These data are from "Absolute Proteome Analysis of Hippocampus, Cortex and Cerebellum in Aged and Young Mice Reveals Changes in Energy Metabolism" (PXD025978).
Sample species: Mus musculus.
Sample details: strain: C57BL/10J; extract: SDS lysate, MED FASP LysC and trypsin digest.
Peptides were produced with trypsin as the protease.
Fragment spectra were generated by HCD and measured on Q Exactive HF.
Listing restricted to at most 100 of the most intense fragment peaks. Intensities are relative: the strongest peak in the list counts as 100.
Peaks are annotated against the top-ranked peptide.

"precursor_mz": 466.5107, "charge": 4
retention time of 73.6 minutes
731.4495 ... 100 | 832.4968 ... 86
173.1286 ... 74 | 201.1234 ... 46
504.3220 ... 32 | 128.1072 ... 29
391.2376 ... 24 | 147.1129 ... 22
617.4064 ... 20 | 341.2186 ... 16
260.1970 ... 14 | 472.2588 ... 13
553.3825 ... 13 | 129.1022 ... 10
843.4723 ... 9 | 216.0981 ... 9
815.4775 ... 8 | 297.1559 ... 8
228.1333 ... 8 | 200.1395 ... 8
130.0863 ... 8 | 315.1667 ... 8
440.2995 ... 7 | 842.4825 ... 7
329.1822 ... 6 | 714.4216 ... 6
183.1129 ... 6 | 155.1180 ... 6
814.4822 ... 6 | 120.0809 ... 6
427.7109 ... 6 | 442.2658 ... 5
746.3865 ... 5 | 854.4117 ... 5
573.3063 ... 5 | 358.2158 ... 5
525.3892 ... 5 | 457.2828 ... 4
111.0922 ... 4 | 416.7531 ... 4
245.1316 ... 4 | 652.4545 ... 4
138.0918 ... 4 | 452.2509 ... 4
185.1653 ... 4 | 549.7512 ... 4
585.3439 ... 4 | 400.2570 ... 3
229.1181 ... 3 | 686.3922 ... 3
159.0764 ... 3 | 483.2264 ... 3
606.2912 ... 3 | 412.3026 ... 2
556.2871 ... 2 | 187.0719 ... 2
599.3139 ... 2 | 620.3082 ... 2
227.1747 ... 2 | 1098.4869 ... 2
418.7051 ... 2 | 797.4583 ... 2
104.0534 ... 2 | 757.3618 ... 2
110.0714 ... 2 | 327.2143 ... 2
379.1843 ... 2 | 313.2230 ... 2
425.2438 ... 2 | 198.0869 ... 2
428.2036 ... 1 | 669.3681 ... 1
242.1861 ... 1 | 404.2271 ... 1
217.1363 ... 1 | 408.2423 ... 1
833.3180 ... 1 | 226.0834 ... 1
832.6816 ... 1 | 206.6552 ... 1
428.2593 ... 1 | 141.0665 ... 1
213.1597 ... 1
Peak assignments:
y(1) 147.1129
y(3) 404.2271
y(5) 620.3082
y(6) 757.3618
y(6)^2 379.1843
y(7) 854.4117
y(7)^2 427.7109
y(9) 1098.4869
y(9)^2 549.7512
y(10)^2 606.2912
b(3) 327.2143
b(4) 440.2995
b(5) 553.3825
b(6) 652.4545
y(1)-18 129.1022
y(1)-17 130.0863
y(2)-18 200.1395
y(2)-17 201.1234
y(7)-18^2 418.7051
y(8)-18^2 483.2264
a(4) 412.3026
a(5) 525.3892
imm(H) 110.0714
Likeliest peptide: ARVLLVIDEPHTDWAK [0.99]
Formula: C85H135N23O24; Theoretical neutral mass: 1862.0050 Da; Mass error: +4.6 ppm; Species: Mus musculus; Cleavage: one end was not made by the enzyme; Residues whose order the peaks leave open: A1-V3, D8-E9, T12-D13, W14-A15